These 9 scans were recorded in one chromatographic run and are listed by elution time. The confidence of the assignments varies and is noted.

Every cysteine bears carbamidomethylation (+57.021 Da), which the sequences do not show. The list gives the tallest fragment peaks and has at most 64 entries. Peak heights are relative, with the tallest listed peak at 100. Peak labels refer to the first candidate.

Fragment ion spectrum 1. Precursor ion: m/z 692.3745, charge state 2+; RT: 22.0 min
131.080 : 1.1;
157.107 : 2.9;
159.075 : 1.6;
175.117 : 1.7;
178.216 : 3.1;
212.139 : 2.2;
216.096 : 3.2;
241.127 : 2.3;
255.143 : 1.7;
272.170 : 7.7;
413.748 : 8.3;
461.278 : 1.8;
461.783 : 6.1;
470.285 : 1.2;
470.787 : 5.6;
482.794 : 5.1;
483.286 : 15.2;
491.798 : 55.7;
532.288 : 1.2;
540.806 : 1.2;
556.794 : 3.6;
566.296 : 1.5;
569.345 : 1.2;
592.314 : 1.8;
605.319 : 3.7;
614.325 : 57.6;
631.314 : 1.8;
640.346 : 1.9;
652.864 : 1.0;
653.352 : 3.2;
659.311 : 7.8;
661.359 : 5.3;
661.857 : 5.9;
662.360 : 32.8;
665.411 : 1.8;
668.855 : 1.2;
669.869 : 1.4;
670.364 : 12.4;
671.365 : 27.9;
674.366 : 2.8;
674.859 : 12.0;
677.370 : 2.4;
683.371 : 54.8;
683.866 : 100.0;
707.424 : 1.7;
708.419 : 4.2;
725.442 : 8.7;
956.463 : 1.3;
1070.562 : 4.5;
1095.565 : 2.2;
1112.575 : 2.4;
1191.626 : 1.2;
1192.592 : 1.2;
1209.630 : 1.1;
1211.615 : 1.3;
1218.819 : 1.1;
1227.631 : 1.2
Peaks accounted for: 175.117: y1+ +R | 272.170: y2+ +P | 725.442: y6+ | 491.798: y8++ +TR | 159.075: b2+ +SA | 216.096: b3+ +G | 659.311: b7+ | 956.463: b10+ +PTV | 1112.575: b11+ +R | 556.794: b11++ | 1209.630: b12+ +P | 605.319: b12++ | 157.107: y1-H2O+ | 255.143: y2-NH3+ | 707.424: y6-H2O+ | 708.419: y6-NH3+ | 482.794: y8-H2O++ | 483.286: y8-NH3++ | 540.806: y9-NH3++ | 640.346: y12-NH3++ | 1095.565: b11-NH3+ | 1191.626: b12-H2O+ | 1192.592: b12-NH3+ | 131.080: a2+ | 631.314: a7+ | 683.371: precursor-H2O++ | 683.866: precursor-NH3++
Call: SAGADTRPTVRPR
Reliability: confident
Other possibilities: none in contention
Modified residues: none | Share of listed intensity explained: 58% | Bonds covered: 7 of 12 | Protein: NADH dehydrogenase [ubiquinone] iron-sulfur protein 3, mitochondrial (NDUFS3, O75489) | Precursor neutral mass: 1382.734 Da

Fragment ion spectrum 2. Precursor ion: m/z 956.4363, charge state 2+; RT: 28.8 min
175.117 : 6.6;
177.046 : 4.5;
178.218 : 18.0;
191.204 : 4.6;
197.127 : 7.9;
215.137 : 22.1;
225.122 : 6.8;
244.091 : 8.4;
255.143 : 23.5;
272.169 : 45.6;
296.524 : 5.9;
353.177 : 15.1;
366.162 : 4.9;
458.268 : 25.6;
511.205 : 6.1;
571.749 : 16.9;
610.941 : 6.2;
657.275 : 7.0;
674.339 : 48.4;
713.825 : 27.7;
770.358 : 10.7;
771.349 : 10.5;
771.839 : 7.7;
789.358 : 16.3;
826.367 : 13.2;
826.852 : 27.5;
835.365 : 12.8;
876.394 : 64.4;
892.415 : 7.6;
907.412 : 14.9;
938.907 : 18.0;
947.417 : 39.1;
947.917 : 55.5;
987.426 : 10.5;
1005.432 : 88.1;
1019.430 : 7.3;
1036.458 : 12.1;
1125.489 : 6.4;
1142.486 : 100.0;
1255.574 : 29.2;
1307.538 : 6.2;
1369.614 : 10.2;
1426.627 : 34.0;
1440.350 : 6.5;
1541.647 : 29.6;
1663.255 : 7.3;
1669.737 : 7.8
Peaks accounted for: 175.117: y1+ +R | 272.169: y2+ +P | 458.268: y4+ +SV | 674.339: y6+ +SE | 789.358: y7+ +D | 876.394: y8+ +S | 1005.432: y9+ +E | 1142.486: y10+ +H | 571.749: y10++ | 1255.574: y11+ +L | 1369.614: y12+ +N | 1426.627: y13+ +G | 713.825: y13++ | 1541.647: y14+ +N[+0.9840] | 1669.737: y15+ +Q | 835.365: y15++ | 657.275: b6+ | 770.358: b7+ +L | 907.412: b8+ +H | 1036.458: b9+ +E | 255.143: y2-NH3+ | 987.426: y9-H2O+ | 826.367: y15-H2O++ | 826.852: y15-NH3++ | 225.122: b2-H2O+ | 353.177: b3-H2O+ | 1019.430: b9-NH3+ | 1307.538: b12-H2O+ | 215.137: a2+ | 947.417: precursor-H2O++ | 947.917: precursor-NH3++ | 197.127: VP internal | 244.091: QN[+0.9840] internal
Call: EIQN[+0.9840]GNLHESDSESVPR
Reliability: confident
Other possibilities: none in contention
Modified residues: deamidation on N4 | Share of listed intensity explained: 88% | Bonds covered: 13 of 16 | Protein: Kinectin (KTN1, Q86UP2) | Precursor neutral mass: 1910.858 Da

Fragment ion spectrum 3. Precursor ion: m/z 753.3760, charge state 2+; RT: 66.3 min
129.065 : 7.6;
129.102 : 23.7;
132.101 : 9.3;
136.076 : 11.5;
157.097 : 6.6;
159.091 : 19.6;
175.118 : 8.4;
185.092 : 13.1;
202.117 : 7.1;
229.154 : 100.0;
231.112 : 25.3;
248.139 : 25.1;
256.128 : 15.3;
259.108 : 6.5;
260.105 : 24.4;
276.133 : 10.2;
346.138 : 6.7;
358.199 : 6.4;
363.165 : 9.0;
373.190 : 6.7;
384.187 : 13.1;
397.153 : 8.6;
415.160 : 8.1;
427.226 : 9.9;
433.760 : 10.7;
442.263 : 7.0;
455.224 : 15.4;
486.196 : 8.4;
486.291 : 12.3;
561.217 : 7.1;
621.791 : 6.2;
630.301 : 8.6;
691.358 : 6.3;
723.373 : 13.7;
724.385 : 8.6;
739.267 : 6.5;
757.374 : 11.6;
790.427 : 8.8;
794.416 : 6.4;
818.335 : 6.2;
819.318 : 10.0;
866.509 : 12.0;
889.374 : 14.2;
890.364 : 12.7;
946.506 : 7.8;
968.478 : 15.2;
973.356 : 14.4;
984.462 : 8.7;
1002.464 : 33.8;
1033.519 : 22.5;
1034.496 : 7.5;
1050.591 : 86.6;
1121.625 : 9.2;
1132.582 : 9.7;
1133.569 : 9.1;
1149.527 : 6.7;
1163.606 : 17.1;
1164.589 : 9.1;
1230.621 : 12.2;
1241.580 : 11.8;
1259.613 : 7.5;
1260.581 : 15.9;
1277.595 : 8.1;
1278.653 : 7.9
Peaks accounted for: 132.101: y1+ +I | 229.154: y2+ +P | 358.199: y3+ +E | 486.291: y4+ +K | 1230.621: y12+ | 276.133: b2+ +QF | 363.165: b3+ +S | 1277.595: b12+ | 259.108: b2-NH3+ | 346.138: b3-NH3+ | 818.335: b8-H2O+ | 819.318: b8-NH3+ | 889.374: b9-H2O+ | 1260.581: b12-NH3+ | 630.301: b12-H2O++ | 248.139: a2+ | 442.263: ALKE internal
Call: QFSSADEAALKEPI
Reliability: probable
Other possibilities: none in contention
Modified residues: none | Share of listed intensity explained: 30% | Bonds covered: 6 of 13 | Protein: Methylcrotonoyl-CoA carboxylase beta chain, mitochondrial (MCCC2, Q9HCC0) | Precursor neutral mass: 1504.737 Da

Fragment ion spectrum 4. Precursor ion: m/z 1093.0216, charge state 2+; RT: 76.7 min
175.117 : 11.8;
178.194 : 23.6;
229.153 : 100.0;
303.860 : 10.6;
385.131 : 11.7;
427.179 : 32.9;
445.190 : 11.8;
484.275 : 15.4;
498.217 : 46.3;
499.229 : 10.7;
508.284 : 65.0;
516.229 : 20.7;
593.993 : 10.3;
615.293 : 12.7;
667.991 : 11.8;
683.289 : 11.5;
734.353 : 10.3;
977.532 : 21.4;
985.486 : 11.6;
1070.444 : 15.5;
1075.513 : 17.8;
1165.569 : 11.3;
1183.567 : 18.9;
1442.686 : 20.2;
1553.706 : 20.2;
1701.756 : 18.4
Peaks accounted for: 229.153: y2+ +PI | 484.275: y5+ +PGT | 1183.567: y11+ | 1442.686: y14+ +GTT | 445.190: b4+ | 516.229: b5+ +A | 615.293: b6+ +V | 1701.756: b16+ | 1165.569: y11-H2O+ | 1553.706: y15-NH3+ | 427.179: b4-H2O+ | 498.217: b5-H2O+ | 499.229: PYTH internal
Call: DDLTAVQGTTPYTHSNPGTPI
Reliability: probable
Other possibilities: none in contention
Modified residues: none | Share of listed intensity explained: 59% | Bonds covered: 7 of 20 | Protein: DmX-like protein 1 (DMXL1, Q9Y485) | Precursor neutral mass: 2184.029 Da

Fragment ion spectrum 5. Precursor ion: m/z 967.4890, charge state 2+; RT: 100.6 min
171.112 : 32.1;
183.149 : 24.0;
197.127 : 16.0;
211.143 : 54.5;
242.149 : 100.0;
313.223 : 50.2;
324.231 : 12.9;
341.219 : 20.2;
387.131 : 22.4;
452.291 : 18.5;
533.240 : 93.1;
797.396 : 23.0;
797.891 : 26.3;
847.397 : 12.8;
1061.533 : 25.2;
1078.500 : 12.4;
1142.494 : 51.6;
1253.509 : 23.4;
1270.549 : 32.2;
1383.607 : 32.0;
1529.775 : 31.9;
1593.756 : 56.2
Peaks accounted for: 533.240: y4+ | 1142.494: y9+ | 1270.549: y10+ +Q | 1383.607: y11+ +I | 1593.756: y13+ +PL | 797.396: y13++ | 171.112: b2+ +IG | 242.149: b3+ +A | 341.219: b4+ +V | 1253.509: y10-NH3+ | 1529.775: y13-CH4SO+ | 313.223: a4+ | 183.149: PL-CO internal | 197.127: VP internal | 211.143: PL internal | 324.231: PLI internal | 452.291: PLIQ internal | 797.891: y13++ iso1
Call: IGAVPLIQGEYM[+15.9949]IPCEK
Reliability: probable
Other possibilities: none in contention
Modified residues: oxidation on M12 | Share of listed intensity explained: 91% | Bonds covered: 7 of 16 | Protein: Cathepsin D (CTSD, P07339) | Precursor neutral mass: 1932.963 Da

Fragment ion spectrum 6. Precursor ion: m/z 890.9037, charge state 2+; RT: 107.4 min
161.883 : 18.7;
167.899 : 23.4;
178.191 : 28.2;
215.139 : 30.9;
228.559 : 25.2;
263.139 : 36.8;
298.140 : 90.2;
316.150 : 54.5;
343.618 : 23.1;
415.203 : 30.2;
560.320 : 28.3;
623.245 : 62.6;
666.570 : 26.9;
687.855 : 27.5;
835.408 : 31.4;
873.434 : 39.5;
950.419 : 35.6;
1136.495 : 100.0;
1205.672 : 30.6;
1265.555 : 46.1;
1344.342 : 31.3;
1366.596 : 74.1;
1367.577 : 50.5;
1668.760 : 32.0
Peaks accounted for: 623.245: y5+ | 835.408: y7+ +LV | 950.419: y8+ +D | 1136.495: y9+ +W | 1265.555: y10+ +E | 1366.596: y11+ +T | 316.150: b3+ +DSI | 298.140: b3-H2O+
Call: DSIVTEWDLVCNSN[+0.9840]K
Reliability: possible
Other possibilities: DSIVTEWDLVCN[+0.9840]SNK, possible
Protein: Organic anion transporter 3 (SLC22A8, Q8TCC7) | Precursor neutral mass: 1779.793 Da

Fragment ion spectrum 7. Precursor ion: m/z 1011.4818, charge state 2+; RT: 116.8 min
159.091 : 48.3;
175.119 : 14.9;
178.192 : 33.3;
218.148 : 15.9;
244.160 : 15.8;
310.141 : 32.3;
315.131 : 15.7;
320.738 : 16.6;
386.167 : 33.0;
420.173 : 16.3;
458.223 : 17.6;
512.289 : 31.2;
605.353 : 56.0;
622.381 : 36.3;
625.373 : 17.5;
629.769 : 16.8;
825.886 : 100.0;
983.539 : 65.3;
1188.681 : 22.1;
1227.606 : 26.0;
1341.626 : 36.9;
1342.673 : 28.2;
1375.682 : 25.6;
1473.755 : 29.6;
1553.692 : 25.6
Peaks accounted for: 512.289: y4+ | 625.373: y5+ +I | 983.539: y8+ +PFN | 1227.606: y10+ +ED | 1473.755: y12+ +VF | 315.131: b4+ | 386.167: b5+ +A
Call: GADAAYVFEDPFNIHDLK
Reliability: probable
Other possibilities: none in contention
Modified residues: none | Share of listed intensity explained: 28% | Bonds covered: 7 of 17 | Protein: ATP-dependent 6-phosphofructokinase, liver type (PFKL, P17858) | Precursor neutral mass: 2020.949 Da

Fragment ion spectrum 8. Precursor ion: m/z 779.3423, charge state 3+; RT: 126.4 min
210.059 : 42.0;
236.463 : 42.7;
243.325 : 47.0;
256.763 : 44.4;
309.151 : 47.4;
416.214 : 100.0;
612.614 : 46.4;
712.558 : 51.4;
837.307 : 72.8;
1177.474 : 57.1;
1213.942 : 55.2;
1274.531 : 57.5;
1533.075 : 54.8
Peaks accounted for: no ion series assigned
Call: not identified
Precursor neutral mass: 2335.005 Da

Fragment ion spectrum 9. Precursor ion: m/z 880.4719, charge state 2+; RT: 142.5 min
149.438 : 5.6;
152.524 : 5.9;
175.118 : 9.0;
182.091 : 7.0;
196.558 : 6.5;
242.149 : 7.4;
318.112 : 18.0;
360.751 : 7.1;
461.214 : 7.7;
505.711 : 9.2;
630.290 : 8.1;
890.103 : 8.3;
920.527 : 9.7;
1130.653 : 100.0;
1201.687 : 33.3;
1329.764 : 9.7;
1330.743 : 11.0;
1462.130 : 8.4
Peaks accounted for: 175.118: y1+ +R | 920.527: y8+ | 1130.653: y10+ +PL | 1201.687: y11+ +A | 1329.764: y12+ +Q | 318.112: b3+ +ADM | 630.290: b6+ +LQA | 242.149: LQ internal
Call: ADMLQAPLFTAEALLR
Reliability: probable
Other possibilities: none in contention
Modified residues: none | Share of listed intensity explained: 72% | Bonds covered: 6 of 15 | Protein: Ankyrin repeat and IBR domain-containing protein 1 (ANKIB1, Q9P2G1) | Precursor neutral mass: 1758.929 Da

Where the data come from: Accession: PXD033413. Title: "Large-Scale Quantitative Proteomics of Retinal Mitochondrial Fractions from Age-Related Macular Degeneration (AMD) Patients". Organism of origin: Homo sapiens. Recorded for this sample: material: retinal pigment epithelium, organelle-enriched fraction; clinical group: early AMD (Minnesota Grading System stage 2). The enzyme used for digestion was trypsin. These spectra were measured on Orbitrap Fusion Lumos.